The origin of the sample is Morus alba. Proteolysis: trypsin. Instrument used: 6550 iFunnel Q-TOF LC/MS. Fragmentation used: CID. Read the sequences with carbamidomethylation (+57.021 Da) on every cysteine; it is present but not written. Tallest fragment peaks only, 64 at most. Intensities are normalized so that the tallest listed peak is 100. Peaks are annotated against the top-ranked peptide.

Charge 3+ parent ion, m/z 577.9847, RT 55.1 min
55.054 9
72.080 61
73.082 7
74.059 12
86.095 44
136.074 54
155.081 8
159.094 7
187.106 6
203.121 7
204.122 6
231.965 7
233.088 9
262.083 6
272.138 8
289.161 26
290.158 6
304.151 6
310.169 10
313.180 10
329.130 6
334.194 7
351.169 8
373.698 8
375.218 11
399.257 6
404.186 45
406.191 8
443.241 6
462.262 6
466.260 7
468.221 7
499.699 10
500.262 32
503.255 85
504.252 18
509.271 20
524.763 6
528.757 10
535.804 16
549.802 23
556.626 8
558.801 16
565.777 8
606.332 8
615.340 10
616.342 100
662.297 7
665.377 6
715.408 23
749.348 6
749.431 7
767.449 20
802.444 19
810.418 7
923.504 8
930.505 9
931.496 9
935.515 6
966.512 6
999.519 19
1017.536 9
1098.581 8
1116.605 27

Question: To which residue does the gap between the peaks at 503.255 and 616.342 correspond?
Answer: For a gap of 113.087, the match is leucine or isoleucine (L/I), with residue mass 113.084.

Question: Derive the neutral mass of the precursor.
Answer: Result 1730.932 Da; calc: (m/z − 1.00728) × 3.

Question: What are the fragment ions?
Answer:
y2+ +NR 289.16
y3+ +D 404.19
y4+ +V 503.26
y5+ +L 616.34
y6+ +V 715.41
y7+ +S 802.44
b7+ 767.45
b8+ +Y 930.51
b9+ +S 1017.54
b9++ 509.27
b10+ +V 1116.61
b10++ 558.80
b11++ +L 615.34
y2-NH3+ 272.14
b7-H2O+ 749.43
b7-H2O++ 375.22
b9-H2O+ 999.52
b9-H2O++ 500.26
b10-H2O+ 1098.58
b10-H2O++ 549.80
b11-H2O++ 606.33
int SV 187.11
int SVLV 399.26
Imm-V 72.08
Imm-T 74.06
Imm-L/I 86.10
Imm-Y 136.07
Imm-V iso1 73.08

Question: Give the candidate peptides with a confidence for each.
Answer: ILRPDATYSVLVDNR - 99%